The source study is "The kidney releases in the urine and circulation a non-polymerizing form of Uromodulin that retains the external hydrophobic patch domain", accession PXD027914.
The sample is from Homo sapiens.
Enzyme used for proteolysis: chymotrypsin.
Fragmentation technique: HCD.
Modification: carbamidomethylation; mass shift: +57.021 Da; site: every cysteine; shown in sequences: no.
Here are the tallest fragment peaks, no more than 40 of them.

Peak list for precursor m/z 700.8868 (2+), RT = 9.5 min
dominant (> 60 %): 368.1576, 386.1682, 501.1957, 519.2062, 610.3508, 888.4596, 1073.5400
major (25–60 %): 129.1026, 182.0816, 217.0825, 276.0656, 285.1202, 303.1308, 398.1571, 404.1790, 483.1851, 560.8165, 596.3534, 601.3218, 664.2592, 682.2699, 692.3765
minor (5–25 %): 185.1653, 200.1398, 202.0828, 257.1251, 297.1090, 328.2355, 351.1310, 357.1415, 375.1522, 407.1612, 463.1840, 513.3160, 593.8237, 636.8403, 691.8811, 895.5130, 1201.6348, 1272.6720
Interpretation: KAKGQPREPQVY
Estimated probability: 99%
Formula: C62H101N19O18; Monoisotopic mass: 1399.7572 Da; Precursor error: +1.3 ppm; Explained intensity: 37%; Cleavages seen: 7 of 11; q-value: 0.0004; Observed mass: 1399.759 Da; Order taken from the database: G4-Q5, P6-E8, P9-Q10
Marked peaks: 182.0816 = y1 +Y, 888.4596 = y7, 1073.5400 = y9 +GQ, 1201.6348 = y10 +K, 601.3218 = y10 2+, 1272.6720 = y11 +A, 636.8403 = y11 2+, 200.1398 = b2 +KA, 328.2355 = b3 +K, 513.3160 = b5 +GQ, 895.5130 = b8 +PRE, 560.8165 = b10 2+ +PQ, 610.3508 = b11 2+ +V, 691.8811 = parent-H2O 2+, 692.3765 = parent-NH3 2+